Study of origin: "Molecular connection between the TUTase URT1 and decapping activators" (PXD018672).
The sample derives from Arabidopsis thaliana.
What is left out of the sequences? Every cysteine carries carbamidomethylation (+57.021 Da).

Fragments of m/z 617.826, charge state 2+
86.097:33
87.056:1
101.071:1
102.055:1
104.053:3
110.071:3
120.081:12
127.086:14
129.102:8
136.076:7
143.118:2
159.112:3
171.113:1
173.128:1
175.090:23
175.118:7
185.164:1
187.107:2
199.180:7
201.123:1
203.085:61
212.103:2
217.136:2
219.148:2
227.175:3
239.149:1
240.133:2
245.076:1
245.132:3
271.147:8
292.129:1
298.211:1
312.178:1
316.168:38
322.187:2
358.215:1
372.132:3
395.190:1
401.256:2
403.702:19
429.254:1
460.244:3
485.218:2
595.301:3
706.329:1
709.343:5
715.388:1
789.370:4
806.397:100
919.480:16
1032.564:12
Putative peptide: AMLIPNCLFR 0.50; or AMLLPNCLFR 0.50
I/L variants: identical fragment masses.
Peak assignments, taking the likeliest candidate: 806.397 y6 | 203.085 b2 | 316.168 b3 | 86.097 imm. L/I | 175.090 a2 | 403.702 y6++ | 919.480 y7 | 1032.564 y8 | 120.081 imm. F | 199.180 int LI-CO | 175.118 y1 | 709.343 y5 | 789.370 y6-NH3 | 460.244 y7++ | 104.053 imm. M | 595.301 y4 | 227.175 int LI | 245.132 int ML | 372.132 int PNC | 212.103 int PN | 322.187 y2 | 217.136 int ML-CO | 485.218 int IPNC | 401.256 a4 | 395.190 y6-NH3++ | 429.254 b4 | 358.215 int MLI | 87.056 imm. N